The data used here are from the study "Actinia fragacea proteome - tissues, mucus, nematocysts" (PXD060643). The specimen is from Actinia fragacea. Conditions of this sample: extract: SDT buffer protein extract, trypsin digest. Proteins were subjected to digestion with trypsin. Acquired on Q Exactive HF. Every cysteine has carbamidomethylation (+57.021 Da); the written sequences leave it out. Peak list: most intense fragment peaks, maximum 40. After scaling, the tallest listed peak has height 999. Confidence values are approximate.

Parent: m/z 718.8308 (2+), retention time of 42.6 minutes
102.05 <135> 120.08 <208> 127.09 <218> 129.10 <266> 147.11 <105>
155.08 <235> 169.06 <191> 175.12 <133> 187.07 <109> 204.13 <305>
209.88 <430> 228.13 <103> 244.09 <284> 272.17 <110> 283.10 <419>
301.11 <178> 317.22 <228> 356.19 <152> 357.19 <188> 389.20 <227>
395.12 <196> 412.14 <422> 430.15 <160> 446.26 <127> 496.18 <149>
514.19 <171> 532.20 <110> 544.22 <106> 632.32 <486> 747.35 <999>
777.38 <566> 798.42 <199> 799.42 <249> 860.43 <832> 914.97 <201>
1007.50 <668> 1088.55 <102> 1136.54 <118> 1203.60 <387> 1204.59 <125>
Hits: {"EGNEFIDGEELGK": "99%"}
Formula: C61H93N15O25 | Precursor mass error: +0.2 ppm | Share of listed intensity explained: 59% | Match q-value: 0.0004 | Neutral mass: 1435.647 Da | Stretches of unproven order: E1-G2, G8-E9
Explained peaks: 102.05 is a1 | 120.08 is imm. F | 129.10 is y1-H2O | 147.11 is y1 | 169.06 is b2-H2O | 187.07 is b2 | 204.13 is y2 | 244.09 is internal NE | 283.10 is b3-H2O | 301.11 is b3 | 317.22 is y3 | 412.14 is b4-H2O | 430.15 is b4 | 446.26 is y4 | 632.32 is y6 | 747.35 is y7 | 860.43 is y8 | 1007.50 is y9 | 1136.54 is y10